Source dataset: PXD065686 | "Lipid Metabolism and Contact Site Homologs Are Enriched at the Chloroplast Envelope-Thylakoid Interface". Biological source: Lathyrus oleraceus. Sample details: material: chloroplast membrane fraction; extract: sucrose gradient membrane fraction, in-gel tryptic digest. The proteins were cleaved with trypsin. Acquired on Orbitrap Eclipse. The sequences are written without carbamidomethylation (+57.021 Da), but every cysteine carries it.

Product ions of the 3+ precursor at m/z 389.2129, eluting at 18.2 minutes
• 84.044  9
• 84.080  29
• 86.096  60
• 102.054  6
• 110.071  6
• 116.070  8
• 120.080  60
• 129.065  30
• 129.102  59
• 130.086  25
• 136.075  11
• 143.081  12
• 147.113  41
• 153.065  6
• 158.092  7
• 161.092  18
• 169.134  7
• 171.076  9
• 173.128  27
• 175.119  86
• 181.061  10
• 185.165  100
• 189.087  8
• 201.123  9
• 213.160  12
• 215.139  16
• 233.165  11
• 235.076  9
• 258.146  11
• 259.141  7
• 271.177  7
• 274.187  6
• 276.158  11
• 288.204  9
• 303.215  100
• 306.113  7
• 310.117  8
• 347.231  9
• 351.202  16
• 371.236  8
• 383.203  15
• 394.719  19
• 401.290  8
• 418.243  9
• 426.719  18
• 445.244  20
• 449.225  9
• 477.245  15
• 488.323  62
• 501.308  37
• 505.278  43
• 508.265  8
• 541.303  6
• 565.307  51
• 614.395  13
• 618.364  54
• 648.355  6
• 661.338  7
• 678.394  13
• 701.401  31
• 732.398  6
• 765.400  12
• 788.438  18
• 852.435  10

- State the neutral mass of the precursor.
  With 1.00728 as the proton mass, (m/z − 1.00728) × 3 = 1164.617 Da.

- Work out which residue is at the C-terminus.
  Arginine, written R.

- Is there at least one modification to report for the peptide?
  Yep: oxidation on M5.

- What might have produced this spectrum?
  LVTSM(ox)LSDKR
Conf.: 99%

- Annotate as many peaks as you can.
  175.119 [y1+]; 303.215 [y2+]; 418.243 [y3+]; 505.278 [y4+]; 618.364 [y5+]; 765.400 [y6+]; 383.203 [y6++]; 852.435 [y7+]; 426.719 [y7++]; 477.245 [y8++]; 213.160 [b2+]; 158.092 [y1-NH3+]; 701.401 [y6-CH4SO+]; 351.202 [y6-CH4SO++]; 788.438 [y7-CH4SO+]; 394.719 [y7-CH4SO++]; 445.244 [y8-CH4SO++]; 185.165 [a2+]; 84.080 [imm(K-NH3)]; 86.096 [imm(L/I)]